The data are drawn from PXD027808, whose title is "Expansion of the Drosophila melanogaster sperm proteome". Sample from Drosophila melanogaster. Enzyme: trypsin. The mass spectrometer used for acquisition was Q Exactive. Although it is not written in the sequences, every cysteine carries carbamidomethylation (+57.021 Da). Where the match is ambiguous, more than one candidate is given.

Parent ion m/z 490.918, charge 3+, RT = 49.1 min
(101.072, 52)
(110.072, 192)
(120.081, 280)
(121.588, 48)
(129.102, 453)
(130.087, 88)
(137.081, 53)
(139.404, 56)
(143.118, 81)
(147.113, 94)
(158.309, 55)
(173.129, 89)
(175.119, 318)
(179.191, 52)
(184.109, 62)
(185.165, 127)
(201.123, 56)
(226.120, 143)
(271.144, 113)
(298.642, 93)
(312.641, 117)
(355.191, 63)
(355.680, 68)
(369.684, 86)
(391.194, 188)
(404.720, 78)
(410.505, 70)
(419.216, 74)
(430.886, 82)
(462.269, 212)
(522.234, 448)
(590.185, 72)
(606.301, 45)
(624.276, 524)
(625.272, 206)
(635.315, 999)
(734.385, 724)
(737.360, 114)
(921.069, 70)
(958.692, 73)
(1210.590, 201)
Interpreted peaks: imm. Q 101.072, imm. H 110.072, y1+ 175.119, b2-H2O+ 226.120, b5++ 312.641, y3+ 391.194, y4+ 522.234, b5+ 624.276, y5+ 635.315, y6+ 734.385, b6+ 737.360, y10-NH3+ 1210.590
ID: DKQDHIVIMSER
Estimated confidence: secure, 99%
Other contenders: -
Mods: none; Formula: C61H103N19O21S; Theoretical neutral mass: 1469.7297 Da; Explained intensity: 57%; Backbone bonds with an ion: 6 of 11; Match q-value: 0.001; From protein: Male fertility factor kl3 (kl-3, A8Y5B7); Organism: Drosophila melanogaster; Residues whose order the peaks leave open: D1-H5, S10-E11